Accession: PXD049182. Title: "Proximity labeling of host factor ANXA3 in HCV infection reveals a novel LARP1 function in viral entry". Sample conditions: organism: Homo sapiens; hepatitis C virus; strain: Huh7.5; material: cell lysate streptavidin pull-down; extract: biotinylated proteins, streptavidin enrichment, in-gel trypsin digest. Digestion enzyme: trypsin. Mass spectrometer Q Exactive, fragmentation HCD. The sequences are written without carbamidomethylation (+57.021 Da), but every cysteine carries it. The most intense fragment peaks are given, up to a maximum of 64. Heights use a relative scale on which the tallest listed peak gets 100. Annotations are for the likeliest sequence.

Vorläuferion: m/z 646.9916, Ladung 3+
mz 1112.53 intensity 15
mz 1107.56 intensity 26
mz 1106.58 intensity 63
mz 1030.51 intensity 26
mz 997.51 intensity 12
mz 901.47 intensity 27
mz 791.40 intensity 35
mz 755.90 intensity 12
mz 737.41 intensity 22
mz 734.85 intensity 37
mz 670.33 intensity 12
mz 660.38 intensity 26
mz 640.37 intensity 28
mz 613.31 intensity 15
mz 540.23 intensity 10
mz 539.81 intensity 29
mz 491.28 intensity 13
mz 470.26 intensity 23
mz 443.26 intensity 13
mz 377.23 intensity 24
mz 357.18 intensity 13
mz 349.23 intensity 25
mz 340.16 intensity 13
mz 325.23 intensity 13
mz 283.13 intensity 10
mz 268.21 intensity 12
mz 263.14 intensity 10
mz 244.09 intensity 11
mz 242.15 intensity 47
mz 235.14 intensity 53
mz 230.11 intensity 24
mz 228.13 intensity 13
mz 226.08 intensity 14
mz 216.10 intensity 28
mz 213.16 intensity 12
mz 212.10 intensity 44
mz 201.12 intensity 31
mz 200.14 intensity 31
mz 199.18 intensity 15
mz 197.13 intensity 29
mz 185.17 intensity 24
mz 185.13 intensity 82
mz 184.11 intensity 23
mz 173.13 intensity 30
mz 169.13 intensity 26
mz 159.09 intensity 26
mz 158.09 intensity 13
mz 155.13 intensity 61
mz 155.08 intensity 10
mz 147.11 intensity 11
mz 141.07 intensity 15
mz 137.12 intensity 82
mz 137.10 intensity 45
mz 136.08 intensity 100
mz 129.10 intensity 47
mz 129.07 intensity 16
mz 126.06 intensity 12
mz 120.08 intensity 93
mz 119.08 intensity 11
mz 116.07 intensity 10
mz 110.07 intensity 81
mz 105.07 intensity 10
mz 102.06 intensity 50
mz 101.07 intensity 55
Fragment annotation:
ion	m/z
y1	155.13
y2	268.21
y3	325.23
y6^2+	377.23
y8	997.51
y9	1112.53
y10^2+	613.31
y11^2+	670.33
y12^2+	734.85
y13^2+	791.40
b2	129.07
b3	230.11
y1-18	137.12
b3-18	212.10
b4-18	340.16
a2	101.07
int(IEN)	357.18
int(IENI)	470.26
immonium E	102.06
immonium F	120.08
Hits:
1. AGTQIENIDEDFR[+10.0083]DGLK[+8.0142] - 99%
Modified residues: a heavy SILAC label on R13 and a heavy SILAC label on K17
Bonds covered: 12 of 16
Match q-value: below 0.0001
Order taken from the database: A1-G2, E10-D11, F12-D14